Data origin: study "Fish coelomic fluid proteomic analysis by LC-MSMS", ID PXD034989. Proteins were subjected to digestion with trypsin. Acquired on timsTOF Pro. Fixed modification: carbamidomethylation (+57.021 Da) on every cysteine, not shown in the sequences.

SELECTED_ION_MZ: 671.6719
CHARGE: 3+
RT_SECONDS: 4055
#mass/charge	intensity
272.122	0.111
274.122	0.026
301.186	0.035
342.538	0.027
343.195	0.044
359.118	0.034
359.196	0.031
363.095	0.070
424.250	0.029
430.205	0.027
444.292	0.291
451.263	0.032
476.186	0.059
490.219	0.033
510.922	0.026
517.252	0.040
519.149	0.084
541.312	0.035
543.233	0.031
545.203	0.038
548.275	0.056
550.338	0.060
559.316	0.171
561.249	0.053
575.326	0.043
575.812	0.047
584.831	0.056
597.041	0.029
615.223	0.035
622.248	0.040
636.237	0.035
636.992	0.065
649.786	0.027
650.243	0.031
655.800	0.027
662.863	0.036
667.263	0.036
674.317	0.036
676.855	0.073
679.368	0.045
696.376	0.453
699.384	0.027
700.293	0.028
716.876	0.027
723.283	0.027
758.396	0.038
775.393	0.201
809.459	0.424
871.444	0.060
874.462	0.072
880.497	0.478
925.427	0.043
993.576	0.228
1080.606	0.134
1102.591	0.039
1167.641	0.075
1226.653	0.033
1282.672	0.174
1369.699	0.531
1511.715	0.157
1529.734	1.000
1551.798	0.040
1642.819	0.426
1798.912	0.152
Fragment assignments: 444.292 y4+ | 559.316 y5+ +D | 696.376 y6+ +H | 809.459 y7+ +L | 880.497 y8+ +A | 993.576 y9+ +L | 1080.606 y10+ +S | 1167.641 y11+ +S | 1282.672 y12+ +D | 1369.699 y13+ +S | 1529.734 y14+ +C | 1642.819 y15+ +I | 871.444 y16++ +V | 1798.912 y17+ +G | 272.122 b3+ +DVG | 541.312 y5-H2O+ | 575.326 y11-H2O++ | 575.812 y11-NH3++ | 1511.715 y14-H2O+ | 274.122 internal-IC | 363.095 internal-CSD
Sequence: DVGVICSDSSLALHDGLVR (prob. 99%)
Mods: only the fixed ones
Error: -2.9 ppm
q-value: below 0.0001
Measured neutral mass: 2011.994 Da
Residues whose order the peaks leave open: D1-V2, G16-R19